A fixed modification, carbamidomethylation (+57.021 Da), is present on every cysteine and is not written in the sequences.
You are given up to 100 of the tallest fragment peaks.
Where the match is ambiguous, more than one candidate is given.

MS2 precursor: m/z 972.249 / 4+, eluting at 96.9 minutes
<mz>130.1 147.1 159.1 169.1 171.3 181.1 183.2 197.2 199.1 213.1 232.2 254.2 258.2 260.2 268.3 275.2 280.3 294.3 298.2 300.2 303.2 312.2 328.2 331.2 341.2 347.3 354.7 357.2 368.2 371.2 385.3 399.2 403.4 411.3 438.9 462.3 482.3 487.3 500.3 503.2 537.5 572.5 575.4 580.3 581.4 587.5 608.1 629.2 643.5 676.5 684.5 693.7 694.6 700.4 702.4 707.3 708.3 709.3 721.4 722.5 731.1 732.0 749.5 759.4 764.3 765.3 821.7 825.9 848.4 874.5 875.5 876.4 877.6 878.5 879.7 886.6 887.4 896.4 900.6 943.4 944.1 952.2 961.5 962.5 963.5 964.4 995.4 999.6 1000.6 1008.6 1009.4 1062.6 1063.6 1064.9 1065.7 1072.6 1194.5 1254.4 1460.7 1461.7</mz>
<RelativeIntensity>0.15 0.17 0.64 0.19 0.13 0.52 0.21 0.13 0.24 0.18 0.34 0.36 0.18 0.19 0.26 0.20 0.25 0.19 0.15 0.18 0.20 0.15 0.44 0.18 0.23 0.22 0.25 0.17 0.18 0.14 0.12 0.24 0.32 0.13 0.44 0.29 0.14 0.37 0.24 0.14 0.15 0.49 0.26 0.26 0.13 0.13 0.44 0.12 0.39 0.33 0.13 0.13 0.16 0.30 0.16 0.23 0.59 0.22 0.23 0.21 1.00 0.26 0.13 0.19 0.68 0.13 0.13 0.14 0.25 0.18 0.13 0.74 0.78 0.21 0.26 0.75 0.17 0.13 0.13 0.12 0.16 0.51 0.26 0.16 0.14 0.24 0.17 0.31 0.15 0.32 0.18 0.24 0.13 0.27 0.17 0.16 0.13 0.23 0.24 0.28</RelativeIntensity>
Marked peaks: 147.1 [y(1) +K], 260.2 [y(2) +I], 331.2 [y(3) +A], 462.3 [y(4) +M], 575.4 [y(5) +I], 759.4 [y(7) +AI], 874.5 [y(8) +D], 961.5 [y(9) +S], 1062.6 [y(10) +T], 1460.7 [y(14)], 731.1 [y(14) 2+], 254.2 [b(2) +RP], 368.2 [b(3) +N], 580.3 [b(5) +PD], 708.3 [b(6) +Q], 354.7 [b(6) 2+], 403.4 [b(7) 2+ +P], 876.4 [b(8) +A], 438.9 [b(8) 2+], 487.3 [b(9) 2+ +P], 1072.6 [b(10) +V], 572.5 [b(11) 2+ +A], 608.1 [b(12) 2+ +A], 643.5 [b(13) 2+ +A], 886.6 [b(17) 2+], 952.2 [b(18) 2+ +M], 1008.6 [b(19) 2+ +I], 999.6 [b(19)-H2O 2+], 581.4 [b(5) 13C], 709.3 [b(6) 13C], 875.5 [y(8) 13C], 962.5 [y(9) 13C], 1063.6 [y(10) 13C]
Putative peptide: RPNPDQPAPVAAATQQEMILPTVPDDATSDAIIMAIK
Assignment confidence: 0.99
Not ruled out: nothing close
Modified residues: none
Formula: C168H277N45O56S2
Intensity explained: 43%
Backbone bonds with an ion: 24 of 36
Protein: Uncharacterized protein (SPN3US_0039, G5DED2)
Taxon: Salmonella phage
Neutral mass: 3884.967 Da

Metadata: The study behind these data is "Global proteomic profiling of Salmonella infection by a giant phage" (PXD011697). The sample under study is from Salmonella phage SPN3US. Conditions of this sample: material: cells; medium: M9CA medium with glucose. The protease used was trypsin. Mass spectrometer: Orbitrap Fusion Lumos. Fragment tolerance: 0.5 m/z.